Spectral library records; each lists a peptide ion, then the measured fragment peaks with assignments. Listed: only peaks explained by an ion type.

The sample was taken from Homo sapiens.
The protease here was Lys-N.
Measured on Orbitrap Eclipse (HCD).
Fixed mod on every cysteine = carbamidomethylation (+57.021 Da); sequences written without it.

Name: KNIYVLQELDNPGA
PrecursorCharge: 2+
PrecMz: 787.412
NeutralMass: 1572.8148
mz: [136.075,147.076,155.082,244.129,356.223,519.293,618.359,731.445,859.511,988.542,1101.641,1216.665,1330.709]
RelativeIntensity: [11.0,7.8,8.4,100.0,11.1,16.0,26.3,14.4,10.8,18.8,12.3,13.1,22.3]
label: ["imm Y","y2","PG internal","y3","b3","b4","b5","b6","b7","b8","b9","b10","b11"]
P(correct): 99%

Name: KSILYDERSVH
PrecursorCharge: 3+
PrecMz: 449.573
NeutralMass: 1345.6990
mz: [129.114,136.076,156.077,173.128,199.108,201.123,249.642,305.159,314.164,314.205,342.174,443.902,453.210,472.252,509.751,546.779,566.292,596.312,600.813,609.810,627.321,720.402,742.343,905.407,1018.497]
RelativeIntensity: [10.5,25.0,98.1,74.7,7.8,46.6,8.8,15.3,100.0,9.1,7.5,22.4,22.4,15.1,58.9,7.0,16.1,8.4,12.9,55.4,31.5,12.2,49.8,76.4,59.1]
label: ["imm R","imm Y","y1","SI-CO internal","b2-NH3","SI internal","y4++","y5-H2O++","y5++","SIL internal","y3","p-NH3+++","y7++","ERSV internal","y8++","b9++","y9++","b10++","y10-H2O++","y10++","y5","b6","y6","y7","y8"]
P(correct): 99%

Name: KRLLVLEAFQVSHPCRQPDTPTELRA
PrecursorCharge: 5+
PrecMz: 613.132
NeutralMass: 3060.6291
mz: [120.081,305.724,359.240,494.343,511.373,610.441,642.346,664.662,713.684,714.015,737.361,770.877,780.375,787.421,818.071,839.413,882.917,932.461,996.507]
RelativeIntensity: [100.0,12.5,15.1,13.1,13.4,50.5,19.1,34.1,32.0,50.4,57.3,64.5,54.7,35.1,26.2,26.8,51.3,27.8,17.0]
label: ["imm F","b5++","y3","b4-NH3","b4","b5","y11++","y17+++","y18+++","y18+++ 13C","y19+++","y13++","y20+++","y7","y21+++","y14++","y15++","y16++","y17++"]
P(correct): 99%

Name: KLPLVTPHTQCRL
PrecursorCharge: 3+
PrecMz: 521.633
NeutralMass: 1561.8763
mz: [183.149,201.122,211.144,213.160,224.175,225.161,242.186,310.213,398.697,407.702,411.258,447.223,456.228,506.750,547.281,556.285,576.290,603.819,612.824,652.342,661.352,677.338,814.396,911.448,1012.496,1111.567,1224.647]
RelativeIntensity: [49.1,7.0,49.8,8.5,11.1,4.4,13.3,25.2,6.6,20.1,13.4,6.7,45.4,18.6,7.3,16.8,7.2,6.5,18.3,19.4,58.7,22.5,10.4,100.0,44.5,24.8,4.7]
label: ["LP-CO internal","VT internal","LP internal","LV internal","b2-H2O","b2-NH3","b2","PLV internal","y6-H2O++","y6++","PLVT internal","y7-H2O++","y7++","y8++","y9-H2O++","y9++","y4","y10-H2O++","y10++","y11-H2O++","y11++","y5","y6","y7","y8","y9","y10"]
P(correct): 99%

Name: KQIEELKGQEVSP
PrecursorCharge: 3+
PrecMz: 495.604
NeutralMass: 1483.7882
mz: [185.092,186.087,203.102,239.149,240.133,242.150,257.161,259.091,315.130,352.234,353.220,370.245,372.176,485.259,499.289,527.797,583.312,583.809,592.319,610.329,611.311,641.859,713.417,723.400,724.384,741.410,869.514]
RelativeIntensity: [11.5,17.9,100.0,18.4,19.8,6.9,8.2,6.0,10.7,5.5,5.2,18.5,6.9,5.8,11.5,10.8,5.5,9.2,21.0,6.2,10.9,6.9,7.4,5.9,9.4,45.4,7.3]
label: ["y2-H2O","GQ internal","y2","b2-H2O","b2-NH3","QI internal","b2","EE internal","GQE internal","b3-H2O","b3-NH3","b3","IEE internal","IEEL internal","b4","b9++","b10-H2O++","b10-NH3++","b10++","b5-H2O","b5-NH3","b11++","a6","b6-H2O","b6-NH3","b6","b7"]
P(correct): 99%

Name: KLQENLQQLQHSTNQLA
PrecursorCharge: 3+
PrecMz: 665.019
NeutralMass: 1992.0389
mz: [203.139,363.711,427.740,491.764,596.300,613.328,680.869,726.416,765.908,766.404,774.908,822.916,823.414,831.929,854.469,887.452,895.961,982.528,1223.678]
RelativeIntensity: [28.6,16.2,14.3,16.2,19.5,33.2,25.8,32.5,31.0,35.3,30.1,30.9,41.4,100.0,29.1,43.8,96.8,18.7,24.3]
label: ["y2","b6++","b7++","b8++","b5-NH3","b5","b11++","b6","b13-H2O++","b13-NH3++","b13++","b14-H2O++","b14-NH3++","b14++","b7","b15-NH3++","b15++","b8","b10"]
P(correct): 99%